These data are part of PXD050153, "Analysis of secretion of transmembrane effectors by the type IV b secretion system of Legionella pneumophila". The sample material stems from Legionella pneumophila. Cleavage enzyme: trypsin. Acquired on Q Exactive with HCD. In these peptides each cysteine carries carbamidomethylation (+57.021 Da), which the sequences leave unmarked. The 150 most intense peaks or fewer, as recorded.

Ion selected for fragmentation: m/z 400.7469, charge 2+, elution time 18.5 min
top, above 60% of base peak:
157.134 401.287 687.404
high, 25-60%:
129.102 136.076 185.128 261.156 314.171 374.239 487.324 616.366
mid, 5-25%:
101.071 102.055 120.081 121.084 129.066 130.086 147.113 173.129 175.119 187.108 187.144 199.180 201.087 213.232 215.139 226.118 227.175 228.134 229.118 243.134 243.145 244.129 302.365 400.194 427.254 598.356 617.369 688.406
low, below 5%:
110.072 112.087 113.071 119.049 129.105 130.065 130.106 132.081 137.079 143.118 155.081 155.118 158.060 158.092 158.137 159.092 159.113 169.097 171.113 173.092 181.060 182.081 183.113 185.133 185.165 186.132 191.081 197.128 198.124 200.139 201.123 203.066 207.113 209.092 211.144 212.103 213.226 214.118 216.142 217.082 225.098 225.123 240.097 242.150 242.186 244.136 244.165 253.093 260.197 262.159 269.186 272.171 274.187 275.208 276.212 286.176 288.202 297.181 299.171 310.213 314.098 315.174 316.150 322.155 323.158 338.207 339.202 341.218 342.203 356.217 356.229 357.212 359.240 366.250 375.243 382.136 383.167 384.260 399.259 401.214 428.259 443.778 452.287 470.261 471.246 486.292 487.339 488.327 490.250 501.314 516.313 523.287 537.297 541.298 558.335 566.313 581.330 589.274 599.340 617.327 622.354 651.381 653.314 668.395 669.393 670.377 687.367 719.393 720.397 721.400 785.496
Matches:
  IAELLNK, probability 0.50
  LAELINK, probability 0.50
Precursor neutral mass: 799.479 Da
Labelled peaks (best match): 102.055 = imm E, 129.102 = y1-H2O, 130.086 = y1-NH3, 147.113 = y1, 157.134 = a2, 158.137 = a2 13C, 173.092 = internal AE-CO, 185.128 = b2, 186.132 = b2 13C, 199.180 = internal LL-CO, 200.139 = internal LN-CO, 201.087 = internal AE, 215.139 = internal EL-CO, 216.142 = internal EL-CO 13C, 225.123 = internal EL-H2O, 227.175 = internal LL, 228.134 = internal LN, 243.134 = internal EL, 243.145 = y2-H2O, 244.129 = y2-NH3, 244.136 = internal EL 13C, 244.165 = y4^2, 261.156 = y2, 262.159 = y2 13C, 286.176 = a3, 314.171 = b3, 315.174 = b3 13C, 338.207 = internal ELL-H2O, 341.218 = internal LLN, 356.217 = internal ELL, 356.229 = y3-H2O, 357.212 = y3-NH3, 374.239 = y3, 375.243 = y3 13C, 399.259 = a4, 427.254 = b4, 428.259 = b4 13C, 470.261 = internal ELLN, 487.324 = y4, 488.327 = y4 13C, 598.356 = y5-H2O, 599.340 = y5-NH3, 616.366 = y5, 617.369 = y5 13C, 670.377 = y6-NH3, 687.404 = y6, 688.406 = y6 13C